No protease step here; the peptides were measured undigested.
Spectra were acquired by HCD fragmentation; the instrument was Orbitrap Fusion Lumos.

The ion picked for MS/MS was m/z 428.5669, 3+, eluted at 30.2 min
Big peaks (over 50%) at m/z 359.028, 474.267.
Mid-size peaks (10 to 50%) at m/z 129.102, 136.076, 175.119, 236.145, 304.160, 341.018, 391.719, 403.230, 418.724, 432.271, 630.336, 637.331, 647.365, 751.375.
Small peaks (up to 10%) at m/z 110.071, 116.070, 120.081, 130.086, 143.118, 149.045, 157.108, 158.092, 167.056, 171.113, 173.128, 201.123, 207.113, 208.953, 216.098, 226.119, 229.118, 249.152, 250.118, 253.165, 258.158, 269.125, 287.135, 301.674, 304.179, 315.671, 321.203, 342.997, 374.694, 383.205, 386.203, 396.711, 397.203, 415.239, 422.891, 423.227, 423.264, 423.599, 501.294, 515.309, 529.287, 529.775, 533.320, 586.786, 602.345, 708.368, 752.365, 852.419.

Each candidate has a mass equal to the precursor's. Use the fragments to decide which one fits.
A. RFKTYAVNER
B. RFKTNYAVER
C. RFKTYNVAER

Choice B, RFKTNYAVER. Matches among the b and y ions: 7 for A, 11 for B and 8 for C.

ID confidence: almost certain, 99%
Fragment annotation: 120.081 [imm(F)], 136.076 [imm(Y)], 143.118 [int(AV-28)], 157.108 [y1-18], 158.092 [y1-17], 171.113 [int(AV)], 175.119 [y1], 201.123 [int(VE-28)], 216.098 [int(TN)], 229.118 [int(VE)], 258.158 [b4-18(2+)], 287.135 [y2-17], 304.160 [y2], 304.179 [b2], 315.671 [b5-17(2+)], 386.203 [y3-17], 396.711 [b6-18(2+)], 397.203 [b6-17(2+)], 403.230 [y3], 422.891 [precursor-17(3+)], 423.227 [precursor-17(3+) isotope], 432.271 [b3], 474.267 [y4], 515.309 [b4-18], 533.320 [b4], 630.336 [b5-17], 637.331 [y5], 647.365 [b5], 751.375 [y6], 852.419 [y7]